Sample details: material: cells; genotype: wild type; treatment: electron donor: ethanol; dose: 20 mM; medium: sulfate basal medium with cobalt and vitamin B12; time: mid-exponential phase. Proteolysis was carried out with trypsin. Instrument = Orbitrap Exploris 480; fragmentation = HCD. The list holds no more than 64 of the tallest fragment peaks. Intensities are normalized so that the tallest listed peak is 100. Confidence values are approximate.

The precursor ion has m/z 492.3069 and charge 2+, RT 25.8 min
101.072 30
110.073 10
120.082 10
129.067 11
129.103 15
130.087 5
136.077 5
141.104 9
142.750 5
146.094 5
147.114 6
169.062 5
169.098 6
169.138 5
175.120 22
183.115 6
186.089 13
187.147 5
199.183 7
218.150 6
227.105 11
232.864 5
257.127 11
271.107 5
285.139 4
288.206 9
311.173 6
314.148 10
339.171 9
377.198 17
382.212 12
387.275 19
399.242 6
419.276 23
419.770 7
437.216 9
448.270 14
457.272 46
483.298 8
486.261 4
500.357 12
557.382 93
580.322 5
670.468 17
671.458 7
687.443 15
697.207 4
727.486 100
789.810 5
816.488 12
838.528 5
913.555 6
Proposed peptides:
* AGQGLGLVLR, probability 99%
Modified residues: none
Mass error: +7.0 ppm
Explained intensity: 51%
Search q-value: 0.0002
Precursor neutral mass: 982.599 Da
Residues whose order the peaks leave open: A1-G2
Fragment annotation: 101.072 is a2, 129.067 is b2, 175.120 is y1, 186.089 is int GQ, 257.127 is b3, 288.206 is y2, 314.148 is b4, 387.275 is y3, 483.298 is prec-H2O^2, 500.357 is y4, 557.382 is y5, 670.468 is y6, 727.486 is y7, 838.528 is y8-NH3